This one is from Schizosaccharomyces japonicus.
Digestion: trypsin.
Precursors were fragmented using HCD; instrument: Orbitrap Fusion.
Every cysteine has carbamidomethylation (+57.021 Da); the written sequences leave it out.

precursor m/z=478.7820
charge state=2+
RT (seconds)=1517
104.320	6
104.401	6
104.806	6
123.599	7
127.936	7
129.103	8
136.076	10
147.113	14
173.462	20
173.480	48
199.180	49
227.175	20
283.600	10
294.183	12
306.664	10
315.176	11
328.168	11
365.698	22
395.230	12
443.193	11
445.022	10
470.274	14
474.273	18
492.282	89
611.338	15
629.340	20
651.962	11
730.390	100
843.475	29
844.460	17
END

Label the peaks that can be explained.
147.113 is y1 | 294.183 is y2 | 395.230 is y3 | 492.282 is y4 | 629.340 is y5 | 315.176 is y5++ | 730.390 is y6 | 365.698 is y6++ | 843.475 is y7 | 227.175 is b2 | 129.103 is y1-H2O | 474.273 is y4-H2O | 306.664 is y5-NH3++ | 199.180 is a2 | 470.274 is prec-NH3++

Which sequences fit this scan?
LLTHPTFK [99%]

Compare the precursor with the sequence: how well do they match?
With a calculated m/z of 478.7818, the error comes to +0.4 ppm.

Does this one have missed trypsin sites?
No site was missed.